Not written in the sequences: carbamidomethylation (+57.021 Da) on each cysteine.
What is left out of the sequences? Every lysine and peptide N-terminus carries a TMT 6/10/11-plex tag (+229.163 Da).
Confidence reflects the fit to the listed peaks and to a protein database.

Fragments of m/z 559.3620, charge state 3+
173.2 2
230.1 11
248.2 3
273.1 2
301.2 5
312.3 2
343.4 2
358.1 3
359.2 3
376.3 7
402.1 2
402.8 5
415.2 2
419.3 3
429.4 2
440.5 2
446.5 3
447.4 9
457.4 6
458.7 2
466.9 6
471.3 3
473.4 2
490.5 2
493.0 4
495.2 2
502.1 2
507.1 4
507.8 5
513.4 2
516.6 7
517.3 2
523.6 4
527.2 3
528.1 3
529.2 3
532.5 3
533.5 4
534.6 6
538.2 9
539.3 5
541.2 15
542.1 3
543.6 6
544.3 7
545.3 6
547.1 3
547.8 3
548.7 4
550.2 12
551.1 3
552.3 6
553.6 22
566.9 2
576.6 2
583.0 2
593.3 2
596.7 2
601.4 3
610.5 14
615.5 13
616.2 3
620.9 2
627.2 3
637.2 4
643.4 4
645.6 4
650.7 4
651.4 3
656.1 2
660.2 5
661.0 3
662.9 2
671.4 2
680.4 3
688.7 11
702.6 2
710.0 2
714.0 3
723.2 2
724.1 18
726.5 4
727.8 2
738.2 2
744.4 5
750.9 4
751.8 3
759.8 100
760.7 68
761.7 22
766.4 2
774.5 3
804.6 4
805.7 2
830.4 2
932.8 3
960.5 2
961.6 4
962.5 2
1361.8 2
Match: AGVSTVQKAK (prob. 0.99)
Modified residues: only the fixed ones
Error: +2.4 ppm
Explained intensity: 17%
Backbone bonds with an ion: 7 of 9
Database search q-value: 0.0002
Protein: G patch domain-containing protein 4 (GPATCH4, Q5T3I0)
Residues: 430-439
Measured neutral mass: 1675.064 Da
Peak labels:
301.2 b1
376.3 y1
447.4 y2
457.4 b3
544.3 b4
553.6 p-H2O^3
610.5 y7^2
615.5 b8^2
688.7 y9^2
804.6 y3
805.7 y3 M+1
932.8 y4

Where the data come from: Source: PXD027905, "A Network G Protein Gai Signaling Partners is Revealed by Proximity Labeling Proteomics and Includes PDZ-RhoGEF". The specimen is from Homo sapiens. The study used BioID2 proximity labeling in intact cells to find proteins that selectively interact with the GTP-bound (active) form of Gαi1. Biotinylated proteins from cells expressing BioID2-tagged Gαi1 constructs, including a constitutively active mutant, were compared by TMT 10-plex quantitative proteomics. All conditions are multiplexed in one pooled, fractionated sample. Peptides were produced with trypsin as the protease. Run on Orbitrap Fusion, fragmented with CID. Fragments were measured at unit resolution, so match them within 0.5 m/z.